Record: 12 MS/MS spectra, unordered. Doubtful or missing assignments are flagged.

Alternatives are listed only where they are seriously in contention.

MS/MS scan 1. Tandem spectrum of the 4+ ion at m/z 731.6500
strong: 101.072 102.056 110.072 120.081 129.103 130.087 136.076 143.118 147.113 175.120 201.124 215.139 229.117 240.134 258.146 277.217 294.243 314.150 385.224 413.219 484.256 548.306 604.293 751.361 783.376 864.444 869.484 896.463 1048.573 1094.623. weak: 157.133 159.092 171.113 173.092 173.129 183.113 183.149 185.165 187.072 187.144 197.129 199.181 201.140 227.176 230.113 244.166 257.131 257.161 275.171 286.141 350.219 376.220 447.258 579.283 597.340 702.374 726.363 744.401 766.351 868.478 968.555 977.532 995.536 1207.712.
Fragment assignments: y1 147.113, y2 275.171, y3 376.220, y4 447.258, y5 548.306, y8 869.484, y9 968.555, y14^2 744.401, y1-H2O 129.103, y1-NH3 130.087, y2-H2O 257.161, y2-NH3 258.146, a2 157.133, internal-VEG 286.141, internal-VIH 350.219, imm(Q) 101.072, imm(E) 102.056, imm(H) 110.072, imm(F) 120.081
Sequences that fit:
#1 LAKVIHDNFGIVEGLM[Oxidation]TTVHAITATQK, fairly confident, 90%
Modifications: oxidation on M16
Mass error: +2.5 ppm
Share of listed intensity explained: 34%
Protein: Glyceraldehyde-3-phosphate dehydrogenase (GAPDH, P04406)
Order not fixed by the main ion series: L1-E13, G14-T18, H20-I22

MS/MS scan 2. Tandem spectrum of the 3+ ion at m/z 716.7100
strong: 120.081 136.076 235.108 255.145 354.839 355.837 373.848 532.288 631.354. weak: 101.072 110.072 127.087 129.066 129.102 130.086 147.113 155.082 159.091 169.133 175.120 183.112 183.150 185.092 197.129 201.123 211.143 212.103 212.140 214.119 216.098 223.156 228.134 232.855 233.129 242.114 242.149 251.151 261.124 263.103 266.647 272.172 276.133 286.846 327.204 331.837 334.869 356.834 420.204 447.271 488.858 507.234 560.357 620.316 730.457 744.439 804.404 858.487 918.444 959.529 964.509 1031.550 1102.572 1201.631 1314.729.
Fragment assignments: y1 175.120, y2 272.172, y4 532.288, y4^2 266.647, y5 631.354, y6 744.439, y7 858.487, y8 959.529, b2 129.066, b3 242.149, y2-NH3 255.145, a2 101.072, internal-LNV 327.204, imm(F) 120.081, imm(Y) 136.076
Sequences that fit:
#1 GALNVDLTEFQTNLVPYPR with an M+1 precursor, fairly confident, 90%
Modifications: none
Share of listed intensity explained: 38%
Order not fixed by the main ion series: G1-A2, N4-Q11, P16-Y17

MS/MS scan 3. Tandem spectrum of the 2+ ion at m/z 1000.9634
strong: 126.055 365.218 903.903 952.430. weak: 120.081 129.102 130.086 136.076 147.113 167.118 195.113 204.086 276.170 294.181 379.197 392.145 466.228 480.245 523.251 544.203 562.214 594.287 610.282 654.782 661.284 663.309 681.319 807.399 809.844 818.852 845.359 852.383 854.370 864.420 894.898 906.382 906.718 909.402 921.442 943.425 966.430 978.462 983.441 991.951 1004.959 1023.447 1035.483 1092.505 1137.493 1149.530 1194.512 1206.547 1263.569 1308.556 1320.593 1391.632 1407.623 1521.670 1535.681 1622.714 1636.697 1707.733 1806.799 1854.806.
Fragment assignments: y1 147.113, y2 294.181, y3 365.218, y4 480.245, y5 594.287, y8 807.399, y9 864.420, y10 921.442, y11 978.462, y12 1035.483, y13 1092.505, y14 1149.530, y15 1206.547, y16 1263.569, y17 1320.593, y18 1391.632, y20 1535.681, y21 1622.714, y23 1806.799, y23^2 903.903, y24^2 952.430, b2 195.113, b4 379.197, b5 466.228, b6 523.251, b7 610.282, b8 681.319, b11 852.383, b12 909.402, b13 966.430, b14 1023.447, b16 1137.493, b17 1194.512, b19 1308.556, b20 1407.623, b21 1521.670, b22 1636.697, b23 1707.733, b24 1854.806, y1-H2O 129.102, y1-NH3 130.086, y2-H2O 276.170, y23-H2O^2 894.898, y24-H2O^2 943.425, b8-H2O 663.309, a2 167.118, precursor-H2O^2 991.951, imm(F) 120.081
Sequences that fit:
#1 PPPSSGSAGGGGGGGGGGGVNDAFK, fairly confident, 90%
Modifications: none
Mass error: +6.9 ppm
Share of listed intensity explained: 86%
Protein: Far upstream element-binding protein 1 (FUBP1, Q96AE4)
Order not fixed by the main ion series: P3-S4

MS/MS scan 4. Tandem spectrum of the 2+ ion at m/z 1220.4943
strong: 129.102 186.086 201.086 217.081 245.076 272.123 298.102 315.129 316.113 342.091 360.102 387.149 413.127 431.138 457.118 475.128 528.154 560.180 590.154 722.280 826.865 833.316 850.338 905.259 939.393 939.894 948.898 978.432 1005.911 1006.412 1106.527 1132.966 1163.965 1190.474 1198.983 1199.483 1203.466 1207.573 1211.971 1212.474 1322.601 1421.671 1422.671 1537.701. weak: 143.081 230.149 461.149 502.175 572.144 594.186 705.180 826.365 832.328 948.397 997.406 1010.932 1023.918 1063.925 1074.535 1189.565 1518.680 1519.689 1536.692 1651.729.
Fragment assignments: y5 594.186, y6 722.280, y7 850.338, y8 978.432, y9 1106.527, y10 1207.573, y11 1322.601, y12 1421.671, y13 1536.692, y14 1651.729, y14^2 826.365, y16^2 948.397, y17^2 1005.911, b2 186.086, b3 315.129, y3-H2O 360.102, y4-H2O 475.128, y7-H2O 832.328, y7-NH3 833.316, y10-H2O 1189.565, y13-H2O 1518.680, y16-H2O^2 939.393, y16-NH3^2 939.894, y17-NH3^2 997.406, precursor-NH3^2 1211.971, internal-AE 201.086, internal-DT 217.081, internal-TK 230.149, internal-ED 245.076, internal-AED-H2O 298.102, internal-AED 316.113, internal-AEDD 431.138, internal-TDED 461.149, y14^2 iso1 826.865, y16^2 iso1 948.898, y17^2 iso1 1006.412, y12 iso1 1422.671, y13-H2O iso1 1519.689, y13 iso1 1537.701
Sequences that fit:
#1 [Carbamyl]-AAEDDEDDDVDTKKQKTDEDD, confident, 99%
Modifications: carbamylation on the N-terminus
Mass error: +2.4 ppm
Share of listed intensity explained: 61%
Protein: Prothymosin alpha (PTMA, P06454)
Order not fixed by the main ion series: A1-A2, E6-D7, T17-D21

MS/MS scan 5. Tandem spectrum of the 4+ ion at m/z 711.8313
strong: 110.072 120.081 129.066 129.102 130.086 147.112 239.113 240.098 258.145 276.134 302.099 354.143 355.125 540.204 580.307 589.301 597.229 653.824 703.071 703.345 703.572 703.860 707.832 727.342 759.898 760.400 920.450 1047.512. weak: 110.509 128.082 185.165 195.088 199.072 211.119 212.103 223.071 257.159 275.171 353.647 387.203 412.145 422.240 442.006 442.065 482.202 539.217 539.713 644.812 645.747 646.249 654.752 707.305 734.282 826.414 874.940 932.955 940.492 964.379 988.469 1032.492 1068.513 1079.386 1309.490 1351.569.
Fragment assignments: y1 147.112, y2 275.171, y3 422.240, y5 580.307, y9 920.450, y11^2 589.301, y12^2 653.824, y13^2 703.345, y14^2 759.898, y16^2 874.940, y1-H2O 129.102, y1-NH3 130.086, y2-H2O 257.159, y2-NH3 258.145, y12-H2O^2 644.812, b2-H2O 239.113, b2-NH3 240.098, b3-H2O 354.143, b3-NH3 355.125, b4-NH3 412.145, b5-H2O 540.204, b6-H2O 597.229, b7-H2O 734.282, b9-NH3 964.379, b9-H2O^2 482.202, b10-NH3 1079.386, b10-H2O^2 539.713, b12-NH3 1309.490, b12-H2O^2 654.752, internal-AG 129.066, internal-GH 195.088, internal-FQ 276.134, internal-DGE 302.099, imm(H) 110.072, imm(F) 120.081, y14^2 iso1 760.400
Sequences that fit:
#1 QQDGEGHTQDTELVETRPAGDGTFQK, fairly confident, 90%
Modifications: none
Mass error: +0.1 ppm
Share of listed intensity explained: 72%
Protein: HLA class I histocompatibility antigen, alpha chain E (HLA-E, P13747)
Order not fixed by the main ion series: Q1-D10, T11-E12, T16-R17, P18-D21, G22-T23

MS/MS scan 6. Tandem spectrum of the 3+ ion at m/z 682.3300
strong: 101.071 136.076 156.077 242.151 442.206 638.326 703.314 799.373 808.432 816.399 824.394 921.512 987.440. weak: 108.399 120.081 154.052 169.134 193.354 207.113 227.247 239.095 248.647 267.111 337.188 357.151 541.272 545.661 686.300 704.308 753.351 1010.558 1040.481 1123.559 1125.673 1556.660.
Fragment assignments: y1 156.077, y4 442.206, y5 541.272, y6 638.326, y7 753.351, y8 824.394, b3 357.151, b6 703.314, b7 816.399, y2-NH3 267.111, b7-NH3 799.373, imm(Q) 101.071, imm(F) 120.081, imm(Y) 136.076
Sequences that fit:
#1 NNQFQALLQ[Deamidated]YADPVSAQH, leaning, 80%
#2 NNQFQALLQYADPVSAQH with an M+1 precursor, doubtful, 15%
Either deamidation, or the instrument picked a heavier isotope.
Protein: Polypyrimidine tract-binding protein 1 (PTBP1, P26599)

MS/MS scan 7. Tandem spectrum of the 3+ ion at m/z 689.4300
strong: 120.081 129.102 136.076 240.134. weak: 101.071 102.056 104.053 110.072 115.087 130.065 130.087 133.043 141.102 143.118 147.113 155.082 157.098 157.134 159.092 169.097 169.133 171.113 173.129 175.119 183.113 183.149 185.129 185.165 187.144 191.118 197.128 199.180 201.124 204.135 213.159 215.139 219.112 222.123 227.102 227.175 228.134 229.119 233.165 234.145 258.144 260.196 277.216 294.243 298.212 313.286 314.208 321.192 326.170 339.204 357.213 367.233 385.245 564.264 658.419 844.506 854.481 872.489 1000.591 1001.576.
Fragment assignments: y1 147.113, y2 260.196, y7 872.489, y8 1000.591, b2 258.144, b3 357.213, y1-H2O 129.102, y1-NH3 130.087, y7-H2O 854.481, b2-H2O 240.134, b3-H2O 339.204, b15-H2O^2 844.506, a1 102.056, internal-LLA 298.212, internal-LSL 314.208, internal-PEV 326.170, internal-SLLA 385.245, imm(W) 159.092
Sequences that fit:
#1 EKVLSLLALVKPEVWTLK, fairly confident, 90%
Modifications: none
Mass error: +6.3 ppm
Share of listed intensity explained: 40%
Protein: Proteasome activator complex subunit 2 (PSME2, Q9UL46)
Order not fixed by the main ion series: E1-K2, L4-V10, P12-T16

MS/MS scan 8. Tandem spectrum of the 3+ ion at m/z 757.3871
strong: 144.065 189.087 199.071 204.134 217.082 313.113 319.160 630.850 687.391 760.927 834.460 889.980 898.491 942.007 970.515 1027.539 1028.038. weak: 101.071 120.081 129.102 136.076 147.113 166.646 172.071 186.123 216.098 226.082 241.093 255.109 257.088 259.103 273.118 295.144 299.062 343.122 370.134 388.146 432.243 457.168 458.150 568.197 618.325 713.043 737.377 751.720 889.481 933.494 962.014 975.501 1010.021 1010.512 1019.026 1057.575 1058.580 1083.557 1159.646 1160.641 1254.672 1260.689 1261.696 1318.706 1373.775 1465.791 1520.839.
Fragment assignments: y1 147.113, y2 204.134, y3 319.160, y4 432.243, y5 618.325, y15^2 898.491, y16^2 942.007, y17^2 970.515, y18^2 1027.539, b2 217.082, b4 388.146, y1-H2O 129.102, y2-H2O 186.123, y15-H2O^2 889.481, y15-NH3^2 889.980, y16-NH3^2 933.494, y17-NH3^2 962.014, y18-NH3^2 1019.026, b2-H2O 199.071, b3-H2O 313.113, b4-H2O 370.134, b5-H2O 457.168, b5-NH3 458.150, a2 189.087, precursor-NH3^3 751.720, internal-NG 172.071, internal-TN 216.098, internal-NGS-H2O 241.093, internal-TNG-H2O 255.109, internal-NGS 259.103, internal-TNG 273.118, internal-FF 295.144, imm(F) 120.081, y18^2 iso1 1028.038
Sequences that fit:
#1 DTNGSQ[Deamidated]FFITLTKPTWLDGK, leaning, 70%
#2 DTNGSQFFITLTKPTWLDGK with an M+1 precursor, doubtful, 20%
Either deamidation, or the instrument picked a heavier isotope.
Protein: Peptidyl-prolyl cis-trans isomerase C (PPIC, P45877)

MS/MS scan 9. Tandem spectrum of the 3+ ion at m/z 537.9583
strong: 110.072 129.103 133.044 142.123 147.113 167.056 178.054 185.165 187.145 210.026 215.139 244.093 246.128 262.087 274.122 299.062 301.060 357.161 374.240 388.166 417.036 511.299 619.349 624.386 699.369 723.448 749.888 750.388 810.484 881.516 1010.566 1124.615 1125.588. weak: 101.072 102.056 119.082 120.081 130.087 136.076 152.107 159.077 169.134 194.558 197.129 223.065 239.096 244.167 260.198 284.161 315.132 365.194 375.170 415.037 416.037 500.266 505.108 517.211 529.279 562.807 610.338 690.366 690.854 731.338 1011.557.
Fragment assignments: y1 147.113, y2 260.198, y3 374.240, y4 511.299, y5 624.386, y6 723.448, y7 810.484, y8 881.516, y9 1010.566, y10 1124.615, y10^2 562.807, y11^2 619.349, y12^2 699.369, y13^2 749.888, b2 215.139, b3 375.170, b6 731.338, y1-H2O 129.103, y1-NH3 130.087, y11-H2O^2 610.338, y12-H2O^2 690.366, y12-NH3^2 690.854, b2-H2O 197.129, b3-H2O 357.161, a2 187.145, internal-AS 159.077, internal-NE 244.093, internal-C[Carbamidomethyl]L-CO 246.128, internal-TC[Carbamidomethyl] 262.087, internal-C[Carbamidomethyl]L 274.122, internal-NEA 315.132, internal-LHN 365.194, internal-C[Carbamidomethyl]LN 388.166, internal-C[Carbamidomethyl]LNE 517.211, imm(E) 102.056, imm(H) 110.072, imm(C(cam)) 133.044, y13^2 iso1 750.388
Sequences that fit:
#1 LTC[Carbamidomethyl]LNEASVLHNLK, confident, 99%
Modifications: carbamidomethylation on C3
Mass error: +5.0 ppm
Share of listed intensity explained: 70%
Order not fixed by the main ion series: none

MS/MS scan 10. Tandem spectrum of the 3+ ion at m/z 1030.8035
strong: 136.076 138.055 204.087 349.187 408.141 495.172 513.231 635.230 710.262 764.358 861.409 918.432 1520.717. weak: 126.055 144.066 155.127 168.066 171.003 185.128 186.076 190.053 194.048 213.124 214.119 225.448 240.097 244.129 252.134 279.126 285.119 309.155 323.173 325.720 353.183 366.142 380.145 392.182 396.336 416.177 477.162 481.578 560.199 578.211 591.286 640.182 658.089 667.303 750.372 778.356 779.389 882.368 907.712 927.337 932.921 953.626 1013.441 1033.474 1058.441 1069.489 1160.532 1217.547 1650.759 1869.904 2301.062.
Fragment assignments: y5 416.177, y6 513.231, y8 667.303, y9 764.358, y10 861.409, y11 918.432, y15 1160.532, y16 1217.547, b3 408.141, b4 495.172, b7 710.262, b11 1058.441, b4-H2O 477.162, b5-H2O 578.211, b6-H2O 635.230, a3 380.145, internal-GPP 252.134, internal-GGPP 309.155, internal-PPAG 323.173, internal-GPPP 349.187, imm(Y) 136.076
Sequences that fit:
#1 [Acetyl]-SDYSTGGPPPGPPPPAGGGGGAGGAGGGPPPGPPGAGD, fairly confident, 90%
Modifications: acetylation on the N-terminus
Mass error: +4.4 ppm
Share of listed intensity explained: 57%
Protein: Far upstream element-binding protein 2 (KHSRP, Q92945)
Order not fixed by the main ion series: S1-Y3, T5-G7, P8-G11, P12-A22, G24-G27, P31-G32, P34-D38

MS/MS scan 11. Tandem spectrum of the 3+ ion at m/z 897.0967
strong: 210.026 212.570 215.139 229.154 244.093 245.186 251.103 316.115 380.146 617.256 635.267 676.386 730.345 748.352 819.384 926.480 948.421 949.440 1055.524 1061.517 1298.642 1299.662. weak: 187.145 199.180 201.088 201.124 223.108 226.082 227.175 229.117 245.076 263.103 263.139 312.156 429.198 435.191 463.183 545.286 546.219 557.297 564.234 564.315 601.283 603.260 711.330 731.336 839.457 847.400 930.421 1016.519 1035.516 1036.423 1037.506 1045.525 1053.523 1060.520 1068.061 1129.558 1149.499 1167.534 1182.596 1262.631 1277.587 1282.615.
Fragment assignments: y2 245.186, y6 676.386, y7 839.457, y8 926.480, y9 1055.524, b4 435.191, b5 564.234, b6 635.267, b7 748.352, b8 819.384, b9 948.421, b10 1061.517, b12 1277.587, y2-H2O 227.175, y9-H2O 1037.506, y10-NH3 1167.534, b5-H2O 546.219, b6-H2O 617.256, b7-H2O 730.345, b9-H2O 930.421, internal-DEA 316.115, internal-ESY 380.146, internal-DEAI 429.198, internal-AFDE 463.183
Sequences that fit:
#1 TAFDEAIAELDTLNEESYKDSTLI with an M+1 precursor, fairly confident, 85%
#2 TAFDEAIAELDTLN[Deamidated]EESYKDSTLI, doubtful, 5%
Either deamidation, or the instrument picked a heavier isotope.
Modifications: none
Share of listed intensity explained: 47%
Protein: 14-3-3 protein beta/alpha (YWHAB, P31946)
Order not fixed by the main ion series: T1-D4, D11-T12, L13-E15, K19-T22

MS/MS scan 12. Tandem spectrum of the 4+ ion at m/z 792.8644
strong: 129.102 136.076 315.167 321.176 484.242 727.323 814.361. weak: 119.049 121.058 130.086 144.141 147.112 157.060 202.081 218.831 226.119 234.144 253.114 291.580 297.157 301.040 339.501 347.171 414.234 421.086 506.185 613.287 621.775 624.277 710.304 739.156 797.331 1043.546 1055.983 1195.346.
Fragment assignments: y1 147.112, y2 234.144, y3 321.176, y4 484.242, y5 613.287, y6 727.323, y7 814.361, y1-H2O 129.102, y1-NH3 130.086, y7-NH3 797.331, internal-SN 202.081, imm(Y) 136.076
Sequences that fit:
#1 SLVDKPFAAKEDQLLC[Carbamidomethyl]TDC[Carbamidomethyl]YSNEYSSK, fairly confident, 90%
Modifications: carbamidomethylation on C16 and carbamidomethylation on C19
Mass error: -4.5 ppm
Share of listed intensity explained: 66%
Protein: Four and a half LIM domains protein 2 (FHL2, Q14192)
Order not fixed by the main ion series: S1-Y20

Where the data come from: The specimen is from Homo sapiens. Which fragmentation method? HCD.